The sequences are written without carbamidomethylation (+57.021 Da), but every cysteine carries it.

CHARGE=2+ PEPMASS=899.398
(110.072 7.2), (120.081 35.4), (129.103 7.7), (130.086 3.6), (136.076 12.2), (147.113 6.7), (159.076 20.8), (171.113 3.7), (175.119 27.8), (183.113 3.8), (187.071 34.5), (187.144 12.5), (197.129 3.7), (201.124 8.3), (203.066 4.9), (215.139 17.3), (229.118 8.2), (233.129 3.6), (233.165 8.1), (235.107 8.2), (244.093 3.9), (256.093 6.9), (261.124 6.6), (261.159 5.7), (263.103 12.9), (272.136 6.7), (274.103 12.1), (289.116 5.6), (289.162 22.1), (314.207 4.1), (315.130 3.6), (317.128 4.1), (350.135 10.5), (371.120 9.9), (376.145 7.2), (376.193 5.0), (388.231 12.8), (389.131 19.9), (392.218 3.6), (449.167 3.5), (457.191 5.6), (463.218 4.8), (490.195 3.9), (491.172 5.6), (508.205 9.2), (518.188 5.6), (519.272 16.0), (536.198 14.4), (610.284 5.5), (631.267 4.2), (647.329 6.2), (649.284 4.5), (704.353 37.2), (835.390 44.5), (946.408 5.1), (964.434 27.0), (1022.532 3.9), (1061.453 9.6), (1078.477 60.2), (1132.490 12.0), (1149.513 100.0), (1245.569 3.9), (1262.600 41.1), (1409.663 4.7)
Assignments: y1 at 175.119, y2 at 289.162, y3 at 388.231, y4 at 519.272, y5 at 647.329, y6 at 704.353, y7 at 835.390, y8 at 964.434, y9 at 1078.477, y10 at 1149.513, y11 at 1262.600, y12 at 1409.663, b2 at 187.071, b3 at 274.103, b4 at 389.131, b5 at 536.198, b6 at 649.284, y2-NH3 at 272.136, y9-NH3 at 1061.453, y10-NH3 at 1132.490, y11-NH3 at 1245.569, b3-H2O at 256.093, b4-H2O at 371.120, b5-H2O at 518.188, b6-H2O at 631.267, a2 at 159.076, a5 at 508.205, int SD at 203.066, int FL-CO at 233.165, int DF-CO at 235.107, int NE at 244.093, int FL at 261.159, int DF at 263.103, int ANE at 315.130, int MGQ at 317.128, int SDF at 350.135, int SDFL at 463.218, imm(F) at 120.081
Best hit: DASDFLANEMGQMVNR (confidence 99%)
Modifications: none
Molecular formula: C73H116N22O27S2
Explained intensity: 81%
Observed mass: 1796.781 Da

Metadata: Species listed for the study: Spodoptera frugiperda and Trichoplusia ni. Sample conditions: strain: Sf21; material: cells; extract: tryptic peptides, high pH reversed-phase prefractionated; method: MaxQuant Andromeda peak list, HCD FTMS. The proteins were cleaved with trypsin. Processing: isotope clusters collapsed and converted to charge 1; other peaks left as measured.